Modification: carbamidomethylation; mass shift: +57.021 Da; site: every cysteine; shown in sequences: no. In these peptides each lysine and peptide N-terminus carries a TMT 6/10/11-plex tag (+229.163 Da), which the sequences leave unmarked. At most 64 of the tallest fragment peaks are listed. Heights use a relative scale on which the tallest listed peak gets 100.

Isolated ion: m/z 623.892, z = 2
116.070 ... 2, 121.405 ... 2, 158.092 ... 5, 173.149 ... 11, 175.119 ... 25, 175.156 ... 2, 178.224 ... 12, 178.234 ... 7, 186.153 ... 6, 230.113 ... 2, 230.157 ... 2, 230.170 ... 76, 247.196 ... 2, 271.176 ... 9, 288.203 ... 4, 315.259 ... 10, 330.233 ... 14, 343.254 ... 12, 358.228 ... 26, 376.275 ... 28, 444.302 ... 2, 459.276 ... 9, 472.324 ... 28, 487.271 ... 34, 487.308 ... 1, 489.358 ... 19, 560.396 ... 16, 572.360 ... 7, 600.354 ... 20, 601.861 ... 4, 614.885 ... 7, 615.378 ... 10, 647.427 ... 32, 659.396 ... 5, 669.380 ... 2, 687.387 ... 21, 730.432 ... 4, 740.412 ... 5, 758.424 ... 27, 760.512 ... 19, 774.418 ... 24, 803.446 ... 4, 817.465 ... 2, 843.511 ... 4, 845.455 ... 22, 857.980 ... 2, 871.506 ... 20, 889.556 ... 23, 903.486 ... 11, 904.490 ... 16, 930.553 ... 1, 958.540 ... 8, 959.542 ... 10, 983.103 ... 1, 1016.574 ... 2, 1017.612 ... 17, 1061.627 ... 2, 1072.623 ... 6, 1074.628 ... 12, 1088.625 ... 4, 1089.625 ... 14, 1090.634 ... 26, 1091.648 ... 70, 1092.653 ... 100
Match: QELSALK
How sure: almost certain, 99%
Mods: only the fixed ones
Formula: C50[13C]8H101N11[15N]2O16
Theoretical neutral mass: 1245.7698 Da
Matched intensity: 46%
Backbone bonds with an ion: 6 of 6
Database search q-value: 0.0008
Protein: General vesicular transport factor p115 (Uso1, P41542)
Protein's organism: Rattus norvegicus
Neutral mass: 1245.769 Da
Annotation: 230.17 is intact tag; 330.23 is a1; 358.23 is b1; 376.28 is y1; 459.28 is a2; 487.27 is b2; 489.36 is y2; 560.40 is y3; 572.36 is a3; 600.35 is b3; 614.89 is prec-H2O^2+; 615.38 is prec-NH3^2+; 647.43 is y4; 659.40 is a4; 669.38 is b4-H2O; 687.39 is b4; 730.43 is a5; 740.41 is b5-H2O; 758.42 is b5; 760.51 is y5; 843.51 is a6; 871.51 is b6; 889.56 is y6

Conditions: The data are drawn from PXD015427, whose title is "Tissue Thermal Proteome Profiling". organism=Rattus norvegicus. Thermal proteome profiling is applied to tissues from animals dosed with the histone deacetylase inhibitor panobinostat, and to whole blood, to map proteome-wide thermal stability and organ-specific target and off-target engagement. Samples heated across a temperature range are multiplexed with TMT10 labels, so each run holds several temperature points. The digest was prepared with trypsin. The instrument in this experiment was Q Exactive; ions were fragmented by HCD.